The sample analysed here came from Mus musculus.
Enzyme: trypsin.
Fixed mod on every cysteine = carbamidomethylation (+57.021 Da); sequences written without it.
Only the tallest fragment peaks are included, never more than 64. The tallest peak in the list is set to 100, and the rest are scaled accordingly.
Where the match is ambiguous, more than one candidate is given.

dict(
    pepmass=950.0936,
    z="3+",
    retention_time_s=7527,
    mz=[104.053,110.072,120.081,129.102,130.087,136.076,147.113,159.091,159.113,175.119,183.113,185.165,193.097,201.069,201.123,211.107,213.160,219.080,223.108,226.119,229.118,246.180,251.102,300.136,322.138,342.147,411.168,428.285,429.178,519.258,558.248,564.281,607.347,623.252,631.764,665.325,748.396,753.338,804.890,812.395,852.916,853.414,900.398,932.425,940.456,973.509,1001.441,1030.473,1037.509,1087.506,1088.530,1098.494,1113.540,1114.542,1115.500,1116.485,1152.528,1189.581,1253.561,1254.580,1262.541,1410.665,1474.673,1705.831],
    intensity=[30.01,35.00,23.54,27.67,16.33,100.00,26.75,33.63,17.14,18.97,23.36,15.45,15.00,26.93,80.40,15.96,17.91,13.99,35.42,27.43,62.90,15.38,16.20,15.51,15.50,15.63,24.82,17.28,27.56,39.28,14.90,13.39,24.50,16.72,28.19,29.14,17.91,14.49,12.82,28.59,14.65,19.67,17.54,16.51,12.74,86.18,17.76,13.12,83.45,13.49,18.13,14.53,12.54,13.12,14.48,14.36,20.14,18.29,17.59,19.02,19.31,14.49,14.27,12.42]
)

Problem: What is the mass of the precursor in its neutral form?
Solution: Taking the proton mass 1.00728 off the m/z and then multiplying by 3 gives 2847.259 Da.

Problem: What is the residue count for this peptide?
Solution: Number of residues: 23.

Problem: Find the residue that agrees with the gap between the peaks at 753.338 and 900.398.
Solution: The residue mass of phenylalanine (F) is 147.068, which matches the gap of 147.060.

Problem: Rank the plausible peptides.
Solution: LDWSHNFTNM(ox)LGYTDPQFTELM(ox)R
How sure: firm, 99%
Competing matches: none close

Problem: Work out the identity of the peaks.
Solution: 104.053 (imm M) | 110.072 (imm H) | 120.081 (imm F) | 136.076 (imm Y) | 159.091 (imm W) | 175.119 (y1) | 201.123 (a2) | 211.107 (b2-18) | 226.119 (internal PQ) | 229.118 (b2) | 322.138 (internal GYT) | 519.258 (y8^2) | 558.248 (b9^2) | 564.281 (y4) | 623.252 (b10-17^2) | 631.764 (b10^2) | 665.325 (y5) | 748.396 (y6-64) | 753.338 (b6) | 812.395 (y6) | 900.398 (b7) | 940.456 (y7) | 973.509 (y8-64) | 1001.441 (b8) | 1037.509 (y8) | 1088.530 (y9-64) | 1115.500 (b9) | 1152.528 (y9) | 1189.581 (y10-64) | 1262.541 (b10)

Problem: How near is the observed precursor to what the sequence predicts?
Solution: Since the calculated m/z is 950.0950, the error works out to -1.5 ppm.